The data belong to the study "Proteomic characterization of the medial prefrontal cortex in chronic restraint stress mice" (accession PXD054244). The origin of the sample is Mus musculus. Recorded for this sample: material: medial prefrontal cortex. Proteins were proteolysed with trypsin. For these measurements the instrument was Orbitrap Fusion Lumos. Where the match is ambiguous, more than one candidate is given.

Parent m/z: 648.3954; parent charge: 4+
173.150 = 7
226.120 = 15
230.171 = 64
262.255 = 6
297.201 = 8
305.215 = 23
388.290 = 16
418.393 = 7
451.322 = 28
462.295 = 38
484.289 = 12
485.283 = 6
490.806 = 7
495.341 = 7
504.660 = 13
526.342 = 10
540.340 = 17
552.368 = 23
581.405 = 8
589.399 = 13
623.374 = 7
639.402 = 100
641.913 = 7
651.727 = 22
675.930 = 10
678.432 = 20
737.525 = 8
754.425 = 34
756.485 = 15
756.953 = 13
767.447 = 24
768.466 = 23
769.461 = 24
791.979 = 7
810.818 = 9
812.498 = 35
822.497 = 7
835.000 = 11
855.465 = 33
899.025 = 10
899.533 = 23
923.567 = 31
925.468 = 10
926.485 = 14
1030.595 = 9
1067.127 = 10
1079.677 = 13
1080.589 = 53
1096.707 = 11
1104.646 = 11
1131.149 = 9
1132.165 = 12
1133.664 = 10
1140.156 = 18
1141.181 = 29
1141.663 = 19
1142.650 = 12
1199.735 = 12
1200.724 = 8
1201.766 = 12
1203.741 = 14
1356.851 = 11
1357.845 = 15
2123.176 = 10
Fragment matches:
m/z 451.32: y1
m/z 552.37: y2
m/z 639.40: y3
m/z 737.53: b1
m/z 923.57: b3
m/z 462.30: b3++
m/z 490.81: b4++
m/z 1079.68: b5
m/z 540.34: b5++
m/z 756.49: b6++
m/z 504.66: b6+++
m/z 589.40: internal-GVK[TMTpro]
m/z 305.22: whole tag
Plausible peptides:
  [TMTpro]-K[TMTpro]ADGVK[TMTpro]PQTNSTK[TMTpro] [90%]
Molecular formula: C89[13C]28H200N22[15N]8O33
Calculated monoisotopic mass: 2589.5596 Da
Share of listed intensity explained: 29%
Species: Mus musculus
Precursor neutral mass: 2589.552 Da
Order not shown by the fragments: A2-D3, P7-N10